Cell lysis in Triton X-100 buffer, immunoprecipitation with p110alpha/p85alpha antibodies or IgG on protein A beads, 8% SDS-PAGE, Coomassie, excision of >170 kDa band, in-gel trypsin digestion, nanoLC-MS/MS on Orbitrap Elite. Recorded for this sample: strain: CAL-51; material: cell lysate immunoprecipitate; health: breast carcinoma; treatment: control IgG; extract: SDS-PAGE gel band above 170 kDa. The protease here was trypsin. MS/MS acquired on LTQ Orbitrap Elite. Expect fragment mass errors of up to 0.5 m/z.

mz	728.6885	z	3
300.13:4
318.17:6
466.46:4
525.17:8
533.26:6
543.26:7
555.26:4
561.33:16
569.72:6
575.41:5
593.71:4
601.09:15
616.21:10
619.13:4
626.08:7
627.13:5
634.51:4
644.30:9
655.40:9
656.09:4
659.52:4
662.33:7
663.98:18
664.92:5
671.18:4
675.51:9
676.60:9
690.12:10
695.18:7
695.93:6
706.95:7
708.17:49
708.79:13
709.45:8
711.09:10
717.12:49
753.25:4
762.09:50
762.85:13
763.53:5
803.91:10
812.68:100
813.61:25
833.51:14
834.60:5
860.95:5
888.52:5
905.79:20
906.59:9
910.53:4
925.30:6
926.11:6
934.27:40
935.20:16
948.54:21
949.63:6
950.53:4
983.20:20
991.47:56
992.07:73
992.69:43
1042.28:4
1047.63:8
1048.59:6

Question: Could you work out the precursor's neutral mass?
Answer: The value is 2183.044 Da, the product of (m/z − 1.00728) and 3.

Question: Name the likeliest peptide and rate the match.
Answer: TTDGWTPVHAAVDTGNVDSLK
Match probability: 99%

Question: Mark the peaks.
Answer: 318.17 is b3 | 561.33 is y5 or b5 | 644.30 is b6-H2O | 662.33 is b6 | 663.98 is y13++ | 675.51 is y6 | 676.60 is b13++ | 762.09 is y15++ | 812.68 is y16++ or b16++ | 833.51 is y8 | 834.60 is y8 M+1 | 905.79 is y17++ | 934.27 is y18++ | 948.54 is y9 | 949.63 is y9 M+1 | 991.47 is y19++ | 1042.28 is y20++ | 1047.63 is y10

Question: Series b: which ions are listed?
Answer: b3, b6 and b13.

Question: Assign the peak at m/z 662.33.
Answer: The ion observed at m/z 662.33 is b6. It represents the first 6 residues (TTDGWT), charge 1+.

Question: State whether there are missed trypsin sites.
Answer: No site was missed.

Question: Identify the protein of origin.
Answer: Cortactin-binding protein 2 (CTTNBP2, Q8WZ74), residues 840 to 860.